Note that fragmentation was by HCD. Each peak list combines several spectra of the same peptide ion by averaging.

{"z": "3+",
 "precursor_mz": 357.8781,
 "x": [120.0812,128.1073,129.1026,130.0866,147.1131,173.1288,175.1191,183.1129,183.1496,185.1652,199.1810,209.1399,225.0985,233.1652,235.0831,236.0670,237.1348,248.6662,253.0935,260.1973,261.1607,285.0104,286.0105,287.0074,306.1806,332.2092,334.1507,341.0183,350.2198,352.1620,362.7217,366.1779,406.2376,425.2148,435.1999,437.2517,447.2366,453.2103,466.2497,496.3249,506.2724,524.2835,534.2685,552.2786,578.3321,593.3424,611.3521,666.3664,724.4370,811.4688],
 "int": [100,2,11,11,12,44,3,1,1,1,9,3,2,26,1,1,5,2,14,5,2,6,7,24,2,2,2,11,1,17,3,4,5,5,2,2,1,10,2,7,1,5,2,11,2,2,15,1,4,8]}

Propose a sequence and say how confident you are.
FISLDHVLK
Reliability: firm

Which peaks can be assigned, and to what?
  120.0812 immonium F
  129.1026 y1-H2O
  130.0866 y1-NH3
  147.1131 y1
  209.1399 int. HV-CO
  225.0985 int. DH-CO
  233.1652 a2
  237.1348 int. HV
  248.6662 y4++
  253.0935 int. DH
  260.1973 y2
  261.1607 b2
  306.1806 y5++
  350.2198 int. HVL
  352.1620 int. DHV
  362.7217 y6++
  366.1779 int. LDH
  406.2376 y7++
  453.2103 int. SLDH
  496.3249 y4
  593.3424 y5-H2O
  611.3521 y5
  724.4370 y6
  811.4688 y7

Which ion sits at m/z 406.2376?
The ion observed at m/z 406.2376 is y7++. It represents the last 7 residues (SLDHVLK), charge 2+.

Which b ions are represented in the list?
b2.

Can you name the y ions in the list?
y1, y2, y4, y5, y6 and y7.